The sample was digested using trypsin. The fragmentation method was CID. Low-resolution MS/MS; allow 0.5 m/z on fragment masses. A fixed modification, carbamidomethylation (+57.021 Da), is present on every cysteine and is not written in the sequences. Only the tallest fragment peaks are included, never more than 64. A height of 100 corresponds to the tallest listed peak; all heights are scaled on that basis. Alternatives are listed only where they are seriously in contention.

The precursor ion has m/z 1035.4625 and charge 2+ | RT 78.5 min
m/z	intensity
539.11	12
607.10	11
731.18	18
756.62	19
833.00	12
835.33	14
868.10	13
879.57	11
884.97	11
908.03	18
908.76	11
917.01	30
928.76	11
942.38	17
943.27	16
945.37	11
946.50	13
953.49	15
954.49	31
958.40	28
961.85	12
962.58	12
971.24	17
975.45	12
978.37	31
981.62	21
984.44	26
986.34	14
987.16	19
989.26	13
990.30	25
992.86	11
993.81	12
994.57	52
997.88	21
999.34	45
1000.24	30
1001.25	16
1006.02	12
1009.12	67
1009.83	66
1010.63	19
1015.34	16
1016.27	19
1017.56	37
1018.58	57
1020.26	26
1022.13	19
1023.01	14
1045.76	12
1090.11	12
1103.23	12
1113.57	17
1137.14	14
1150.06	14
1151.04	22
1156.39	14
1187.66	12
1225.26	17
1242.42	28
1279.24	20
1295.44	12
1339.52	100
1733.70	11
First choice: ASGQGSNEPDANWFDLFSK (fairly confident, 90%)
Mods: none
Formula: C91H128N24O32
Precursor mass error: -1.1 ppm
Share of listed intensity explained: 13%
Bonds covered: 4 of 18
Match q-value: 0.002
Precursor neutral mass: 2068.910 Da
Ion assignments: b8 (731.18) | y14^2+ (835.33) | y7 (942.38) | y10 (1242.42) | y11 (1339.52)